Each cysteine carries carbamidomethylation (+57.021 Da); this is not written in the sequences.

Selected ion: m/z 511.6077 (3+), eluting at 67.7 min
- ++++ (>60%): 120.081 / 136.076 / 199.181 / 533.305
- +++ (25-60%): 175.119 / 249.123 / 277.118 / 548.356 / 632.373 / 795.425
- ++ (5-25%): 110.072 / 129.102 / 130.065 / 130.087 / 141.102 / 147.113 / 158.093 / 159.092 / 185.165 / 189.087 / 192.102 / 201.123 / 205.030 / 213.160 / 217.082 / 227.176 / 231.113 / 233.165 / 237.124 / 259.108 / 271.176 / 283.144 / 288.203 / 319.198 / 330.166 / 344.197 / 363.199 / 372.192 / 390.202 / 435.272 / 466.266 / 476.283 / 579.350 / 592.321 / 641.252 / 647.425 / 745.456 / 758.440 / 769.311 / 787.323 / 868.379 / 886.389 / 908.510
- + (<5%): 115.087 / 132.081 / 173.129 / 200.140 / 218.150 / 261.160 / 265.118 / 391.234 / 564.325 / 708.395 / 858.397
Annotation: [(175.119, "y1"), (288.203, "y2"), (435.272, "y3"), (548.356, "y4"), (647.425, "y5"), (787.323, "b6"), (886.389, "b7"), (158.093, "y1-NH3"), (271.176, "y2-NH3"), (641.252, "b5-H2O"), (769.311, "b6-H2O"), (868.379, "b7-H2O"), (858.397, "a7"), (120.081, "F immonium")]
Peptide matches:
- EERDEQVVLFIR	0.99
Modifications: none | Formula: C67H109N19O22 | Calculated mass: 1531.7995 Da | Precursor mass error: +1.2 ppm | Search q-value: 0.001 | Order not shown by the fragments: E1-Q6

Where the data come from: Enzyme used for proteolysis: trypsin. Tandem mass spectra were obtained on Q Exactive.